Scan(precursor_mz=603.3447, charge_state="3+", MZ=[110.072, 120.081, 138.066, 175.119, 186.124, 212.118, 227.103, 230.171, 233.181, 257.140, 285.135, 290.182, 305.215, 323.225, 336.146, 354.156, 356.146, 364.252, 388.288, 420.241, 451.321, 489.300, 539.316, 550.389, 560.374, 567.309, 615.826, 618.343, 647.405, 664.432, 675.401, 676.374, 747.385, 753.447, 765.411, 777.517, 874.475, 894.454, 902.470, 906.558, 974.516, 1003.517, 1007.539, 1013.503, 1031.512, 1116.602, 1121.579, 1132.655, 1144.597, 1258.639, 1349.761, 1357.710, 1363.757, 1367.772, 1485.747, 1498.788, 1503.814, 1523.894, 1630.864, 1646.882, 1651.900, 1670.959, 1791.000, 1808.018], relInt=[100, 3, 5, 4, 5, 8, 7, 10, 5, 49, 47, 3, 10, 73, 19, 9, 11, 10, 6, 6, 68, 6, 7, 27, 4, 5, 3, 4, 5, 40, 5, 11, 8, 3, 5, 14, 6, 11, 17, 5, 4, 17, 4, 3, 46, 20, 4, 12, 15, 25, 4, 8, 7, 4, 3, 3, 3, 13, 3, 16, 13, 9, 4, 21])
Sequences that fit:
1. [TMTpro]-HFSPEEINVK[TMTpro] (very strong)
Precursor mass error: -0.1 ppm; Bond coverage: 6 of 9; Protein match: Heat shock protein beta-6 (HSPB6, A0A9F2QYC3); Location: 81-90; Taxon: Python bivittatus; Measured neutral mass: 1807.012 Da
Explained peaks:
immonium H: 110.072
y1: 451.321
b6: 1031.512
y3: 664.432
y2: 550.389
b8: 1258.639
prec: 1808.018
a7: 1116.602
a6: 1003.517
b5: 902.470
b7: 1144.597
y4: 777.517
y7: 1132.655
b3: 676.374
internal PEE: 356.146
cleaved tag: 305.215
b9: 1357.710
internal PE: 227.103
a5: 874.475
y5: 906.558
y3-NH3: 647.405
immonium F: 120.081
b6-H2O: 1013.503

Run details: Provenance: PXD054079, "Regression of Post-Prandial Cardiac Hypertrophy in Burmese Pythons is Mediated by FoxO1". Taxonomy: Python bivittatus. The sample: material: heart ventricle tissue; mixed: pooled feeding timepoints (TMT multiplex). Enzyme: trypsin. Analysis was carried out on Q Exactive HF-X. Peaks come from MaxQuant's processed lists, in which most multiply charged fragments are given as 1+.